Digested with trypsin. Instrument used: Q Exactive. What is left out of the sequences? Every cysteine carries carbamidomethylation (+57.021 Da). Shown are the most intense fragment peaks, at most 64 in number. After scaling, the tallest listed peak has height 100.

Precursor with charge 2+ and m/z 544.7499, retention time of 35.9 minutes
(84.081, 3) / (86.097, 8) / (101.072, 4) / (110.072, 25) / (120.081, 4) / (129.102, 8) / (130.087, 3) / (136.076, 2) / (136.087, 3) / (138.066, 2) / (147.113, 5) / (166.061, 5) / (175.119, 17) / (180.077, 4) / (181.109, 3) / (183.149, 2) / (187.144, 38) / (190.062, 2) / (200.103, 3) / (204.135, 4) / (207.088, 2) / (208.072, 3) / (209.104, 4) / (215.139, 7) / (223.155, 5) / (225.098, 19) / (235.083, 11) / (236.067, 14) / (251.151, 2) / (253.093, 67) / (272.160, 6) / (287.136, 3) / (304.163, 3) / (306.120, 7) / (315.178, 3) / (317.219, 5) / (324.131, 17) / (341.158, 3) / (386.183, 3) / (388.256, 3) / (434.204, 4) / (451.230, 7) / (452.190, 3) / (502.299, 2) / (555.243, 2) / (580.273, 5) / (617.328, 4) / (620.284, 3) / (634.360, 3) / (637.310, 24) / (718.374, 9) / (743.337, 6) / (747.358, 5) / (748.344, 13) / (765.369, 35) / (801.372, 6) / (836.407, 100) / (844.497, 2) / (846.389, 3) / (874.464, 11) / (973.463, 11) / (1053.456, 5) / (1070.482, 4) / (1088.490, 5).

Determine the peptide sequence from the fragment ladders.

Precursor m/z 544.7499, charge 2+, neutral mass 1087.485 Da.

y ions read from the C-terminal end; the starting point is water plus a proton (19.018):
y1 175.119: +156.101 = R
y2 304.163: +129.044 = E
y3 451.230: +147.067 = F
y4 637.310: +186.080 = W
y5 765.369: +128.059 = Q
y6 836.407: +71.038 = A
y7 973.463: +137.056 = H
Gap between the last y ion and the whole peptide (MH+): 115.03 = D

b series | from N-terminus | start H+ (1.007):
b2 253.093: +252.086 = possibly D + H (order not shown)
b3 324.131: +71.038 = A
b4 452.190: +128.059 = Q

Peptide match DHAQWFER; calc. mass 1087.484 Da.

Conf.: confident, 99%
Peaks accounted for:
imm Q	101.072
imm H	110.072
imm F	120.081
y1	175.119
internal HA-CO	181.109
internal AQ	200.103
internal HA	209.104
a2	225.098
b2-H2O	235.083
b2	253.093
y2-NH3	287.136
y2	304.163
b3-H2O	306.120
b3	324.131
internal AQW	386.183
y3-NH3	434.204
y3	451.230
b4	452.190
y4-NH3	620.284
y4	637.310
y5-H2O	747.358
y5-NH3	748.344
y5	765.369
y6	836.407
y7	973.463
prec	1088.490